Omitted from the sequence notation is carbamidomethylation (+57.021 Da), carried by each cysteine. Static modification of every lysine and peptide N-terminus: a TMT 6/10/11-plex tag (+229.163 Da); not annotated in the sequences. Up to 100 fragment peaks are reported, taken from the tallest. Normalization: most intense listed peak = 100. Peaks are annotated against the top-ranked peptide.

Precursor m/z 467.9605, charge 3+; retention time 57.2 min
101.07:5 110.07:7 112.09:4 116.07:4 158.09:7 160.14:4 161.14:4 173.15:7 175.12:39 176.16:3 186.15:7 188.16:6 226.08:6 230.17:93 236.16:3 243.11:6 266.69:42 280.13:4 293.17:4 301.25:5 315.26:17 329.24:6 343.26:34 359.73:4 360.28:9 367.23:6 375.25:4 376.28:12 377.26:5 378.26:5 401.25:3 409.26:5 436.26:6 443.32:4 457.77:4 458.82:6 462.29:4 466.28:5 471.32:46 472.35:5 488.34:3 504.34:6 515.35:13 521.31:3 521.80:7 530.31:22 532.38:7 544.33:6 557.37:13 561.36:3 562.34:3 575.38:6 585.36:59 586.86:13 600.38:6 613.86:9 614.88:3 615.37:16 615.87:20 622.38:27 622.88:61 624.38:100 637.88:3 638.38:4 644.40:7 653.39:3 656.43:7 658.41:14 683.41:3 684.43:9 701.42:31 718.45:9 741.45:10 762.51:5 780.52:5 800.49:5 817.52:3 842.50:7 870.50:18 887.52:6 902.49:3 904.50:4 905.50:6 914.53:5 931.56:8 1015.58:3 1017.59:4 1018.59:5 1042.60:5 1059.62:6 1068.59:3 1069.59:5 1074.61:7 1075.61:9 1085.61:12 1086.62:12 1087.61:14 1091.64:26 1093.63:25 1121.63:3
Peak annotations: immonium Q 101.07, immonium R-NH3 112.09, y(1)-NH3 158.09, y(1) 175.12, cleaved tag 230.17, y(2)^2 266.69, a(1) 315.26, b(1) 343.26, y(4)^2 359.73, y(5)^2 409.26, a(2) 443.32, y(6)-NH3^2 457.77, prec-NH3^3 462.29, y(6)^2 466.28, b(2) 471.32, y(2)-NH3 515.35, y(7)-H2O^2 521.31, y(7)-NH3^2 521.80, y(7)^2 530.31, y(2) 532.38, internal GEK 544.33, a(3) 557.37, b(3) 585.36, y(3)-NH3 644.40, a(4) 656.43, b(4) 684.43, y(4)-NH3 701.42, y(4) 718.45, b(5) 741.45, y(5)-NH3 800.49, y(5) 817.52, a(6) 842.50, b(6) 870.50, y(6)-NH3 914.53, y(6) 931.56, y(7)-NH3 1042.60, y(7) 1059.62
Best candidate: IQNVGEKR
Certainty: very strong, 99%
PTMs: only the fixed ones; Molecular formula: C55[13C]8H110N16[15N]2O17; Backbone bonds with an ion: 7 of 7; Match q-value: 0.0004; Species: Desulfitobacterium hafniense; Precursor neutral mass: 1400.860 Da

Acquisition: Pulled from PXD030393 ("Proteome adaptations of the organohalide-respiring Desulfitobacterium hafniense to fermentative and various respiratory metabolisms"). The sample under study is from Desulfitobacterium hafniense DCB-2. Experimental condition: strain: DCB-2; material: cells; extract: OFF-Gel peptide fraction; fraction: 12. Protease: trypsin. These are HCD spectra acquired on Orbitrap Fusion Lumos.